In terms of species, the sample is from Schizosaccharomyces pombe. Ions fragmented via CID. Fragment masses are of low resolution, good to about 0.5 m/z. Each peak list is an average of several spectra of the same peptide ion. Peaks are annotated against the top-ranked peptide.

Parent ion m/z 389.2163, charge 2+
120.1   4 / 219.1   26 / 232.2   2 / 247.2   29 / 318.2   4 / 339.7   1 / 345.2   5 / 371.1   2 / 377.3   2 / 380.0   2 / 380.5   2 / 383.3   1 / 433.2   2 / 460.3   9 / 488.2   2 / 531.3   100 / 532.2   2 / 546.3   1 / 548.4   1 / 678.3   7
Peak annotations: y2 +GR 232.2 | y3 +L 345.2 | y4 +D 460.3 | y5 +A 531.3 | y6 +F 678.3 | b2 +VF 247.2 | b3 +A 318.2 | b4 +D 433.2 | b5 +L 546.3 | a2 219.1 | imm F 120.1 | y5 13C 532.2
First choice: VFADLGR
ID confidence: about even, 55%
Alternatives: VFADIGR, about even, 40%
Mass alone cannot separate the I and L versions.